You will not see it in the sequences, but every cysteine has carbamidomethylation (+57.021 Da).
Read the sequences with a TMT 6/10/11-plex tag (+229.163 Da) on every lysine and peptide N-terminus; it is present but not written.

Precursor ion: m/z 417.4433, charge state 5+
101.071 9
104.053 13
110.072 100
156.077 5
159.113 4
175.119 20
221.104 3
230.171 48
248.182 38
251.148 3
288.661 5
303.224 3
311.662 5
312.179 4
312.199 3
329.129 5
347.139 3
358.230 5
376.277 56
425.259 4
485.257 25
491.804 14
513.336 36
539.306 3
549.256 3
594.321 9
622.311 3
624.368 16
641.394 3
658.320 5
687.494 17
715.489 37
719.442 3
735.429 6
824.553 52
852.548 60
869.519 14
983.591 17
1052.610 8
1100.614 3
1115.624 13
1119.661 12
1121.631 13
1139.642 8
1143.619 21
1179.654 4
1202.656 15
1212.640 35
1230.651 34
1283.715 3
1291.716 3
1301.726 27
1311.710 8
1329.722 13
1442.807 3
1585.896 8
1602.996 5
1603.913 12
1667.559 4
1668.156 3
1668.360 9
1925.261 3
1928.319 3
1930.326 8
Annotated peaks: 376.277: y1 +K | 513.336: y2 +H | 641.394: y3 +Q | 1100.614: y7 | 358.230: b1 +Q | 715.489: b2 +K | 852.548: b3 +H | 983.591: b4 +M | 1143.619: b5 +C | 1230.651: b6 +S | 1329.722: b7 +V | 1442.807: b8 +L | 624.368: y3-NH3 | 1212.640: b6-H2O | 1311.710: b7-H2O | 687.494: a2 | 824.553: a3 | 1115.624: a5 | 1202.656: a6 | 1301.726: a7 | 329.129: internal-CSV-H2O | 347.139: internal-CSV | 101.071: immonium Q | 104.053: immonium M | 110.072: immonium H | 230.171: whole tag
Sequence: QKHMCSVLQHK - 99%
Molecular formula: C82[13C]12H158N23[15N]3O22S2; Precursor error: +0.1 ppm; Matched intensity: 69%; Bond coverage: 10 of 10; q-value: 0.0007; From protein: Leucine-rich repeat flightless-interacting protein 2 (LRRFIP2, Q9Y608); Position in protein: 431-441; Species: Homo sapiens; Precursor neutral mass: 2082.180 Da

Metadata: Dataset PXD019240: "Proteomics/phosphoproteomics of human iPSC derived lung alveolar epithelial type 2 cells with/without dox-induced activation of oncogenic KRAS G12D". The analysed material came from Homo sapiens. Sample details: strain: iPSC line with NKX2-1 GFP and SFTPC tdTomato reporters; material: iPSC-derived alveolar epithelial type 2 cells; genotype: doxycycline-inducible KRAS G12D in AAVS1; extract: whole proteome; tmt mix: doxycycline vs vehicle. The peptides come from proteins digested with trypsin. Note that the instrument was Q Exactive HF-X. Charge deconvolution was applied to those fragments whose charge was readable.